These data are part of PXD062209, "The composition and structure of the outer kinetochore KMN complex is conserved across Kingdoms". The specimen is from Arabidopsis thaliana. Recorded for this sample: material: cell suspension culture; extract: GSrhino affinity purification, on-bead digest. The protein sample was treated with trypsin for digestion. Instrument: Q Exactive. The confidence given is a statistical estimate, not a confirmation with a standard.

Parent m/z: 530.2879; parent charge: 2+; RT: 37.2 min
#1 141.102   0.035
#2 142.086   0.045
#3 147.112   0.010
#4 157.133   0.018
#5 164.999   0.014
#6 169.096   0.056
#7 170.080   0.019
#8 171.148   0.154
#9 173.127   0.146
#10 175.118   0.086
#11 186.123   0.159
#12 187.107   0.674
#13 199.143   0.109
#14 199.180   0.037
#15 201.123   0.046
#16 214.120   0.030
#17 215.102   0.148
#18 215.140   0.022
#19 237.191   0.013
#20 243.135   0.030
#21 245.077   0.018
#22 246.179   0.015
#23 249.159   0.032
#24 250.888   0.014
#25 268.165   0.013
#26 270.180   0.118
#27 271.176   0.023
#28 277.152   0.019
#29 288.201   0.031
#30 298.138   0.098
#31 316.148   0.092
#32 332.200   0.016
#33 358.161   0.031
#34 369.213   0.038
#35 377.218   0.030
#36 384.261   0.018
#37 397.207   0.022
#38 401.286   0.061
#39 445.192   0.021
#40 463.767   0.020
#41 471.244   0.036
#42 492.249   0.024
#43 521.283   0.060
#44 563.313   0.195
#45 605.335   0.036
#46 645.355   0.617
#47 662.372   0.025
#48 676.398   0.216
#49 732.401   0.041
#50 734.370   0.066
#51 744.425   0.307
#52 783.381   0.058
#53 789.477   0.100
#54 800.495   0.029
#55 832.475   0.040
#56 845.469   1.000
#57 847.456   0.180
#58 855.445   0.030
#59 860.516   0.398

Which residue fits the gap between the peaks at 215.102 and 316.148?
Subtraction gives 101.046, which matches the residue mass of threonine (T) (101.048).

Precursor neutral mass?
1058.561 Da, the result of (m/z minus 1.00728) times 2.

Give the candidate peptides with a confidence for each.
DVTVDELIR 99%

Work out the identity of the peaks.
int. VT-CO = 173.13 | y(1) = 175.12 | a(2) = 187.11 | int. VT = 201.12 | b(2) = 215.10 | int. EL-CO = 215.14 | int. EL = 243.14 | int. DE = 245.08 | y(2)-NH3 = 271.18 | y(2) = 288.20 | b(3)-H2O = 298.14 | b(3) = 316.15 | int. DEL = 358.16 | y(3)-NH3 = 384.26 | b(4)-H2O = 397.21 | y(3) = 401.29 | int. TVDE = 445.19 | y(8)-H2O^2 = 463.77 | int. DELI = 471.24 | precursor-H2O^2 = 521.28 | y(5) = 645.36 | y(6) = 744.43 | y(7) = 845.47
Likely also present: VVALISSTLR, 2+, precursor 529.83. Ions: b(2) = 199.14 | b(3) = 270.18 | y(5) = 563.31 | y(6) = 676.40 | y(7) = 789.48 | y(8) = 860.52